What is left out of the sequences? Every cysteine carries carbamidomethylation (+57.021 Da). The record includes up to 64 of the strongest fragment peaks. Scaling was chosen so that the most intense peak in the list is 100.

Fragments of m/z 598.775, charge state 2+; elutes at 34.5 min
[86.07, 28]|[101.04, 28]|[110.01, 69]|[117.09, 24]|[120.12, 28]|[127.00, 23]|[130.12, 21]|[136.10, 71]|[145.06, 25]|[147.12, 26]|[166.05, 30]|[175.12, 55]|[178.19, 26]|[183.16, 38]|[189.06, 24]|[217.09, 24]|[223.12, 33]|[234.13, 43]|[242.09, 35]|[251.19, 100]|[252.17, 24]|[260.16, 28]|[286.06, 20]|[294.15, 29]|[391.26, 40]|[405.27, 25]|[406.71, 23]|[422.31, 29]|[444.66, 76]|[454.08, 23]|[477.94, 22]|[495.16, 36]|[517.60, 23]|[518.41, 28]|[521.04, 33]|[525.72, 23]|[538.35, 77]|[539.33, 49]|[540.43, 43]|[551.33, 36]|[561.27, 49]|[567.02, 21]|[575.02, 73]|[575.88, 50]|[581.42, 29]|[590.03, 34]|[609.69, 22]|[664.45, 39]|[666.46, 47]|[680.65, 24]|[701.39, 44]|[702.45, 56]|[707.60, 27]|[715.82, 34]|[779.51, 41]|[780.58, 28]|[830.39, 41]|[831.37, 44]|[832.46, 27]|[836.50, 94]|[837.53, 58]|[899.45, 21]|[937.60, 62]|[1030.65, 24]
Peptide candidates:
- GSDTGDLEQFK: 0.99
Chemical formula: C50H77N13O21
Bonds covered: 9 of 10
Protein: Calmodulin (CAM2, S8F4K2)
Position in protein: 49-59
Measured neutral mass: 1195.535 Da
Residues whose order the peaks leave open: G1-S2
Annotation: 86.07 Imm-L/I, 117.09 a2, 120.12 Imm-F, 130.12 y1-NH3, 145.06 b2, 147.12 y1, 242.09 b3-H2O, 260.16 b3, 294.15 y2, 405.27 y3-NH3, 422.31 y3, 551.33 y4, 590.03 parent-H2O++, 664.45 y5, 779.51 y6, 836.50 y7, 837.53 y7 iso1, 937.60 y8

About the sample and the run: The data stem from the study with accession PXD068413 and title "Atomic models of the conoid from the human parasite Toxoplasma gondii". The sample derives from Toxoplasma gondii. Digest: trypsin. What were the spectra measured on? Orbitrap Eclipse. MS2 resolution: low (0.5 m/z tolerance).